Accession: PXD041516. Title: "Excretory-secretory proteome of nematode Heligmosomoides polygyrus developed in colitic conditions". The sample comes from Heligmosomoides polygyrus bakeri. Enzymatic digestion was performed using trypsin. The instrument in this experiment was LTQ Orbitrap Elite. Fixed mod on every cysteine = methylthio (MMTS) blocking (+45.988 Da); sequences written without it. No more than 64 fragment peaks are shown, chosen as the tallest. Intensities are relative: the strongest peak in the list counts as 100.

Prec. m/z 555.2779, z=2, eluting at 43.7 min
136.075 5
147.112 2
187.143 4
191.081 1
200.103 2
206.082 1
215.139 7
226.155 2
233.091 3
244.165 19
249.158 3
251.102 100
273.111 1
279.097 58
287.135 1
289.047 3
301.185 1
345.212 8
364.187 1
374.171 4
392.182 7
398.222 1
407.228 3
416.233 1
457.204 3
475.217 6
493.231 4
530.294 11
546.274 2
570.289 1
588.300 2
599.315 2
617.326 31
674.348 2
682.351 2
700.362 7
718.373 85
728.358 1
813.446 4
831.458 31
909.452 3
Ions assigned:
147.112,y1 +K
244.165,y2 +P
345.212,y3 +T
530.294,y5 +GQ
617.326,y6 +S
718.373,y7 +T
831.458,y8 +I
416.233,y8^2
279.097,b2 +DY
392.182,b3 +I
493.231,b4 +T
226.155,y2-H2O
599.315,y6-H2O
700.362,y7-H2O
813.446,y8-H2O
407.228,y8-H2O^2
374.171,b3-H2O
475.217,b4-H2O
251.102,a2
364.187,a3
546.274,prec-H2O^2
187.143,IT-CO internal
215.139,IT internal
287.135,GQT internal
136.075,imm. Y
Putative IDs: {"DYITSGQTPK": 0.99}
Modified residues: none
Elemental formula: C48H76N12O18
Monoisotopic mass: 1108.5401 Da
Intensity explained: 93%
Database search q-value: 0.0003
Protein match: Transthyretin-like family protein (HPBE_LOCUS26383, A0A183GUL4)
Protein positions: 132-141
Species: Heligmosomoides polygyrus
Observed mass: 1108.541 Da